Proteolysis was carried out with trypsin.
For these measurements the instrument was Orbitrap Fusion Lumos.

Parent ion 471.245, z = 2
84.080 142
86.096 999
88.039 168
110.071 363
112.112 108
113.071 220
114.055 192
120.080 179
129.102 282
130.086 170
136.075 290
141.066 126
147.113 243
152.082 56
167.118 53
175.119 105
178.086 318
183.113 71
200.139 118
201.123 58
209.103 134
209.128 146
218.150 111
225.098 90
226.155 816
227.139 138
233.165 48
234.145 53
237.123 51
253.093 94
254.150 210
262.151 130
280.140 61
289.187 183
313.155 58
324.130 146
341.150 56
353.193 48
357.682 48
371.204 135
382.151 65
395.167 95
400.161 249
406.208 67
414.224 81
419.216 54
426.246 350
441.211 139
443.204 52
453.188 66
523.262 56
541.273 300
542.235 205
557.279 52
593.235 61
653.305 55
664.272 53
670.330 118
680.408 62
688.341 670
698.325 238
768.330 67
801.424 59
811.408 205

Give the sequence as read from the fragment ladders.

For the precursor at m/z 471.245 in charge state 2+, the neutral mass is 940.475 Da.

y series (read from the C-terminus; start 19.018, water plus a proton):
y1 147.113: +128.095 = K
y2 218.150: +71.037 = A
y3 289.187: +71.037 = A
y4 426.246: +137.059 = H
y5 541.273: +115.027 = D
y6 688.341: +147.068 = F
y7 801.424: +113.083 = L/I
From: last y ion; to: whole peptide (MH+); difference: 140.06 = N with the terminal +26.02

b-ion series, N-terminus onward, starting at 1.007 (a proton):
b1 141.066: +140.059 = N with the terminal +26.02
b2 254.150: +113.084 = L/I
b? 653.305: +399.155 = a gap (residues unknown)
(MH+ - H2O) less the final b ion: 270.17 = a gap (residues unknown)

Assigned peptide [Delta:H(2)C(2)]-NLFDHAAK, theoretical mass 940.477 Da. The steps do not tell L from I, so the letters chosen there are not shown by the ladders.

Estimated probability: 0.85
Explained peaks: 84.08 -> imm(K-NH3), 86.10 -> imm(L/I), 88.04 -> imm(D), 110.07 -> imm(H), 113.07 -> a1, 120.08 -> imm(F), 129.10 -> y1-H2O, 130.09 -> y1-NH3, 141.07 -> b1, 147.11 -> y1, 200.14 -> y2-H2O, 201.12 -> y2-NH3, 209.10 -> internal HA, 218.15 -> y2, 225.10 -> internal DH-CO, 226.16 -> a2, 237.12 -> b2-NH3, 253.09 -> internal DH, 254.15 -> b2, 280.14 -> internal HAA, 289.19 -> y3, 324.13 -> internal DHA, 395.17 -> internal DHAA, 400.16 -> internal FDH, 426.25 -> y4, 523.26 -> y5-H2O, 541.27 -> y5, 653.31 -> b5, 670.33 -> y6-H2O, 688.34 -> y6, 801.42 -> y7